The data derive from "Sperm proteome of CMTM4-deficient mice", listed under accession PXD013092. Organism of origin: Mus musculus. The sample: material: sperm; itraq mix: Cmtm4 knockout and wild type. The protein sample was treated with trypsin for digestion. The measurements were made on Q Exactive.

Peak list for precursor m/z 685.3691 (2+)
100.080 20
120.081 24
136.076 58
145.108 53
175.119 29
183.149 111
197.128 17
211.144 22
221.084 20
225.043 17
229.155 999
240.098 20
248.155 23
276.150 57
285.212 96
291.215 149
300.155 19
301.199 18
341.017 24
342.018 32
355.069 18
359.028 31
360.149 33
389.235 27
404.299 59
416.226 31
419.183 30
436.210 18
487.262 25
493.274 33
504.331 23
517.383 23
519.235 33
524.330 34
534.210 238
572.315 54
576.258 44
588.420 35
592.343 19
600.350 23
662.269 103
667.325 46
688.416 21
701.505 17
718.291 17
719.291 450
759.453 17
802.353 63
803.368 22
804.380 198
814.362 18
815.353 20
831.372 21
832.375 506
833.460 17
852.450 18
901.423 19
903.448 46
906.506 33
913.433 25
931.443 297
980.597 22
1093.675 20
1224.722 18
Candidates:
* (itraq4)-GGC(cam)DQGLVPIPL (0.99)
PTMs: an iTRAQ 4-plex tag on the N-terminus and carbamidomethylation on C3; Formula: C57[13C]3H100N15[15N]O18S; Calculated monoisotopic mass: 1368.7193 Da; Explained intensity: 65%; Protein match: Arylsulfatase A (Arsa, P50428); Neutral mass: 1368.724 Da; Residues whose order the peaks leave open: G1-C3, P9-I10, P11-L12
Fragment ions:
229.155: y2
419.183: b3
534.210: b4
662.269: b5
719.291: b6
832.375: b7
931.443: b8
211.144: y2-H2O
814.362: b7-H2O
815.353: b7-NH3
913.433: b8-H2O
804.380: a7
903.448: a8
197.128: internal VP
145.108: cleaved tag